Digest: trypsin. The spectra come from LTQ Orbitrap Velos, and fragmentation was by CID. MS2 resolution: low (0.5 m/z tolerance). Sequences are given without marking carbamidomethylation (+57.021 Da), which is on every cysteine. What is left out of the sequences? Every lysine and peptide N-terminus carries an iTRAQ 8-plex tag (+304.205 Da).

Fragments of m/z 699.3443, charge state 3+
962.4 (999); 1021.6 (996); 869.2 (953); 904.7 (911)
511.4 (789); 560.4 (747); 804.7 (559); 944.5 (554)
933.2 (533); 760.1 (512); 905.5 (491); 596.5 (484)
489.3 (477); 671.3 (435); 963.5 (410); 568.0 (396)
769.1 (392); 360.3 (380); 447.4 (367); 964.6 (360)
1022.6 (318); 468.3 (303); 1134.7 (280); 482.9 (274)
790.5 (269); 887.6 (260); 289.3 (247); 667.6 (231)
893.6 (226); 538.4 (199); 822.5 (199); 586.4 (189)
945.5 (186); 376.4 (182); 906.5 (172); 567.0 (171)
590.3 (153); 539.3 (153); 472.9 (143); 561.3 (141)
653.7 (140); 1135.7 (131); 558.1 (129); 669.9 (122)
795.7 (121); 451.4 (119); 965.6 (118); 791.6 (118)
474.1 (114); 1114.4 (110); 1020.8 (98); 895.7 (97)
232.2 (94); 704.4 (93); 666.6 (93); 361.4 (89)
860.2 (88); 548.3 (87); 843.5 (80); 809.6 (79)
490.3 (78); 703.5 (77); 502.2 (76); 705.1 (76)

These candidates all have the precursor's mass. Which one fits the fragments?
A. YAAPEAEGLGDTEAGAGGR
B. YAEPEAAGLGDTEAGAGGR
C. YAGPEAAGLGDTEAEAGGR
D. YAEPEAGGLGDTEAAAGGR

Choice C (YAGPEAAGLGDTEAEAGGR). In terms of matched b and y ions, the counts are 6 for A, 8 for B, 18 for C and 10 for D.

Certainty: 0.99
Peak labels: 232.2 (y2), 289.3 (y3), 360.3 (y4), 361.4 (y4 M+1), 468.3 (b1), 472.9 (y10-18^2), 482.9 (b7^2), 489.3 (y5), 490.3 (y5 M+1), 511.4 (a2), 538.4 (y11^2), 560.4 (y6), 561.3 (y6 M+1), 567.0 (y12^2), 568.0 (b9^2), 596.5 (b10^2), 704.4 (b12^2), 760.1 (b13-18^2), 769.1 (b13^2), 790.5 (y8), 791.6 (y8 M+1), 804.7 (b14^2), 822.5 (b5), 860.2 (b15-18^2), 869.2 (b15^2), 893.6 (b6), 904.7 (b16^2), 933.2 (b17^2), 962.4 (y10), 963.5 (y10 M+1), 1021.6 (b8), 1022.6 (b8 M+1), 1134.7 (b9), 1135.7 (b9 M+1)